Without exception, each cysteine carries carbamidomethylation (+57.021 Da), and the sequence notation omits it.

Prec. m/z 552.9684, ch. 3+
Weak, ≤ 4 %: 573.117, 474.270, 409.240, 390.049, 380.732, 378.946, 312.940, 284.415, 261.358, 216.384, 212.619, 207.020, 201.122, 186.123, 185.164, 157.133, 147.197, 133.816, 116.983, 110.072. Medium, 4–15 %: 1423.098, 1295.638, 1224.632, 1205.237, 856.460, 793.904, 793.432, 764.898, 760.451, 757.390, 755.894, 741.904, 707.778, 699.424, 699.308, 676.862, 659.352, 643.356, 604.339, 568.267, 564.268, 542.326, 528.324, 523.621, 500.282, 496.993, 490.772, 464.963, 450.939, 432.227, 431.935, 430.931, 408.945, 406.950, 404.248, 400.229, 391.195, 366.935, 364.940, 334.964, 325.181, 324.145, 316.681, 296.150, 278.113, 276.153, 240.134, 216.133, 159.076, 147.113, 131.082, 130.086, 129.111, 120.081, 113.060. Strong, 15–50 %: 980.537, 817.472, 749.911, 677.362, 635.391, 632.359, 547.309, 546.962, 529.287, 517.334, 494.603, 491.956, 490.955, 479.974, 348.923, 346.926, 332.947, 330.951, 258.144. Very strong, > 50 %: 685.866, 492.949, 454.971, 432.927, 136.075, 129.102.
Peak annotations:
ion	m/z
y1+	147.113
y2+	276.153
y3+	404.248
y4+	517.334
y5+	632.359
y5++	316.681
y6+	760.451
y6++	380.732
y7+	817.472
y7++	409.240
y8+	980.537
y8++	490.772
y9++	547.309
y10++	604.339
y11++	685.866
y12++	749.911
y13++	793.432
y13+++	529.287
b2+	159.076
b5+	564.268
b6+	677.362
b13++	755.894
y1-H2O+	129.102
y1-NH3+	130.086
y2-H2O+	258.144
y11-H2O++	676.862
b4-H2O+	432.227
b6-H2O+	659.352
a2+	131.082
prec-H2O+++	546.962
int YNL	391.195
Y immonium	136.075
Top hit: ASKYNLYGKDIKEK
Est. probability: 99%
Monoisotopic mass: 1655.8883 Da | Precursor error: -3.0 ppm | Matched intensity: 46% | Cleavages seen: 13 of 13 | From protein: Glutathione S-transferase A2 (GSTA2, P09210) | Location: 76-89 | Neutral mass: 1655.883 Da

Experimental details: The sample comes from Homo sapiens. Dissociation method: HCD.